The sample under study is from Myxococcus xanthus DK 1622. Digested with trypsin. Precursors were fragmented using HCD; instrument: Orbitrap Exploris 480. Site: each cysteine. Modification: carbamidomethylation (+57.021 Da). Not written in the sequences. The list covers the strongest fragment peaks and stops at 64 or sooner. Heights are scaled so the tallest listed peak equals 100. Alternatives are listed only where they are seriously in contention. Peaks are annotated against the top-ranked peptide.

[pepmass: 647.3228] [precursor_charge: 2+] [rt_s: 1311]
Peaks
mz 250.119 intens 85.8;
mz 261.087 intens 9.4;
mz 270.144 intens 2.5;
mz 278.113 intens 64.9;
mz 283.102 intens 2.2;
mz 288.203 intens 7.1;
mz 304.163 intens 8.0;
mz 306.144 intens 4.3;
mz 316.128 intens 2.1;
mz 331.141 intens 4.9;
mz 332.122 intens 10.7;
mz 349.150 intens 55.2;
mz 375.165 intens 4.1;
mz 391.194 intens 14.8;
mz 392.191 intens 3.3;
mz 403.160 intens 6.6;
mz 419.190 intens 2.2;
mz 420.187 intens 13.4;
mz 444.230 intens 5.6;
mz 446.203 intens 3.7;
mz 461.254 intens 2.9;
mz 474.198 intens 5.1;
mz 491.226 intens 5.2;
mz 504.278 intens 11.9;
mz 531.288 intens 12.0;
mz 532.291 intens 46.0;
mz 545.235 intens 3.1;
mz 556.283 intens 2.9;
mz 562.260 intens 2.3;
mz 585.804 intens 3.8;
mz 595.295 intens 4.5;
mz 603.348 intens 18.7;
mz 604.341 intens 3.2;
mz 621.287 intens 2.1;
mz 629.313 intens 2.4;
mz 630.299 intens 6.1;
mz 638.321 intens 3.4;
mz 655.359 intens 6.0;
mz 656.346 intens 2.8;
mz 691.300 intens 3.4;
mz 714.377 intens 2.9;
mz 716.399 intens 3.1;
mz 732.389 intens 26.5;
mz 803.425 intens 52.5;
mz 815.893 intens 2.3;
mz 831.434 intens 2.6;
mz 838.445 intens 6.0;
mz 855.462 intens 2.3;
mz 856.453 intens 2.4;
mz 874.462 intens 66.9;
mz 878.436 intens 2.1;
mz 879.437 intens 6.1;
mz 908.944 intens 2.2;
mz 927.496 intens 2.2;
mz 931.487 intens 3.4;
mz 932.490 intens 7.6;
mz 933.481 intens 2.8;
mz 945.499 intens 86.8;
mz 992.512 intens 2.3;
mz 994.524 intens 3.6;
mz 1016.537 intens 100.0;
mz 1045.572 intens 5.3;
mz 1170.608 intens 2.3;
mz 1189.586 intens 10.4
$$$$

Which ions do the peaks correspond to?
y2+ (304.16); y3+ (391.19); y4+ (504.28); y5+ (603.35); y6+ (732.39); y7+ (803.43); y8+ (874.46); y9+ (945.50); y10+ (1016.54); b2+ (278.11); b3+ (349.15); b4+ (420.19); b5+ (491.23); b6+ (562.26); b7+ (691.30); y6-H2O+ (714.38); y8-H2O+ (856.45); y9-H2O+ (927.50); b2-NH3+ (261.09); b3-H2O+ (331.14); b3-NH3+ (332.12); b4-NH3+ (403.16); b5-NH3+ (474.20); b6-NH3+ (545.24); a2+ (250.12); a4+ (392.19); p-H2O++ (638.32); int YAA (306.14)

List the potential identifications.
NYAAAAEVLSER, firm

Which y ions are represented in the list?
y2, y3, y4, y5, y6, y7, y8, y9 and y10.

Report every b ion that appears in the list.
b2, b3, b4, b5, b6 and b7.

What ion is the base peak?
The ion at m/z 1016.537 is y10+, corresponding to the last 10 residues (AAAAEVLSER), charge 1+.